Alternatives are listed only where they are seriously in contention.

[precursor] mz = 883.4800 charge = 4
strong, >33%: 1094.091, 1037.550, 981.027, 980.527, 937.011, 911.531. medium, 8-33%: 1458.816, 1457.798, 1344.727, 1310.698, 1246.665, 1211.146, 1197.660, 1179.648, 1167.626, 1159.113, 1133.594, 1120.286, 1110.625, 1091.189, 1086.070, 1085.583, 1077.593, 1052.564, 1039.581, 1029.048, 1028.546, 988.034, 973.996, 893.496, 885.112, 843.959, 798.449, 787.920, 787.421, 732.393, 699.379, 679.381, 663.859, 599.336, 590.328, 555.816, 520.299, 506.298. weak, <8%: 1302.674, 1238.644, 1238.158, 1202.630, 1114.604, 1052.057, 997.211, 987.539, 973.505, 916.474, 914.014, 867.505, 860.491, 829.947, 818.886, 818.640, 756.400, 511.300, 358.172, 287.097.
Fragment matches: 679.38 y11++; 787.42 y13++ +TD; 843.96 y14++ +L; 893.50 y15++ +V; 937.01 y16++ +S; 980.53 y17++ +S; 1037.55 y18++ +N; 1094.09 y19++ +L; 1167.63 y20++ +F; 1211.15 y21++ +S; 1246.67 y22++ +A; 1310.70 y23++ +Q; 1120.29 y29+++; 699.38 b6; 798.45 b7 +V; 911.53 b8 +L; 1039.58 b9 +Q; 520.30 b9++; 1110.63 b10 +A; 555.82 b10++; 1197.66 b11 +S; 599.34 b11++; 1344.73 b12 +F; 1457.80 b13 +L; 829.95 b15++ +NS; 1052.56 b28+++; 1028.55 y18-H2O++; 1085.58 y19-NH3++; 1159.11 y20-NH3++; 1202.63 y21-NH3++; 1238.16 y22-NH3++; 1179.65 b11-H2O; 590.33 b11-H2O++; 663.86 b12-H2O++; 787.92 y13++ isotope; 981.03 y17++ isotope
Best match: TAEQLRVLQASFLNSSVLTDEELNRLRAQTK
Match confidence: secure
Other possibilities: n/a
Calculated mass: 3529.8853 Da
Matched intensity: 76%
Backbone bonds with an ion: 16 of 30
Protein match: Zinc fingers and homeoboxes protein 1 (ZHX1, Q9UKY1)
Protein positions: 576-606
Species: Homo sapiens
Precursor neutral mass: 3529.891 Da

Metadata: organism=Homo sapiens. Sample details: strain: U2OS; treatment: hydroxyurea; time: 24 h; extract: His10-SUMO-2 conjugate purification (denaturing). Proteins were cut into peptides with trypsin. The fragmentation method was HCD.